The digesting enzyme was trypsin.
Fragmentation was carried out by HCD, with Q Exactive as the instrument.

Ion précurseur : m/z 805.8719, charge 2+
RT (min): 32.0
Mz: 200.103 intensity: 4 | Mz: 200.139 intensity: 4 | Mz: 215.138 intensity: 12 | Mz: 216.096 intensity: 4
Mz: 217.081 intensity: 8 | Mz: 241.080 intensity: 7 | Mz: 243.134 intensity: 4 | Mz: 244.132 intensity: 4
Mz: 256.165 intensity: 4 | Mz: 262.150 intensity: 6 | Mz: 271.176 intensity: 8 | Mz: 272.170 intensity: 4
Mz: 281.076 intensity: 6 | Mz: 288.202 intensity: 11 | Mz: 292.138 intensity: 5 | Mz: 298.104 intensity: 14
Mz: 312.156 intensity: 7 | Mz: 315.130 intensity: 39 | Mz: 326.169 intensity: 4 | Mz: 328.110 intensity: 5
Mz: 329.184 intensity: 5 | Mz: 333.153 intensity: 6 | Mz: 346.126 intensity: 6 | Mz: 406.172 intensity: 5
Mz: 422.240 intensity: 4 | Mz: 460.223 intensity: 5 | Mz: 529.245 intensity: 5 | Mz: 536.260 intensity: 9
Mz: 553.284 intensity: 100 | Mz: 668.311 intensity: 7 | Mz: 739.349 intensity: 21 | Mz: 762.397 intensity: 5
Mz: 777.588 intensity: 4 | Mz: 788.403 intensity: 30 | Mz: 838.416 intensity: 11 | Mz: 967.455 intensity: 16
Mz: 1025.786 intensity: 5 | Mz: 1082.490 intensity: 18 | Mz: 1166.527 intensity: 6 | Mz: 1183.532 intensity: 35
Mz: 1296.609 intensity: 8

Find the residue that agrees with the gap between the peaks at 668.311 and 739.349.
The gap amounts to 71.038; the matching residue is alanine (A) at residue mass 71.037.

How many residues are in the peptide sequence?
It contains 15 residues.

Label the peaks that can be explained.
262.150 -> y2+ +SR; 553.284 -> y5+ +GPH; 668.311 -> y6+ +D; 739.349 -> y7+ +A; 838.416 -> y8+ +V; 967.455 -> y9+ +E; 1082.490 -> y10+ +D; 1183.532 -> y11+ +T; 1296.609 -> y12+ +I; 315.130 -> b3+ +GQE; 536.260 -> y5-NH3+; 298.104 -> b3-NH3+; 215.138 -> int IT; 217.081 -> int TD; 243.134 -> int EI; 292.138 -> int GPH; 346.126 -> int TDE

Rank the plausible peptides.
GQEITDEVADGPHSR, probability 0.99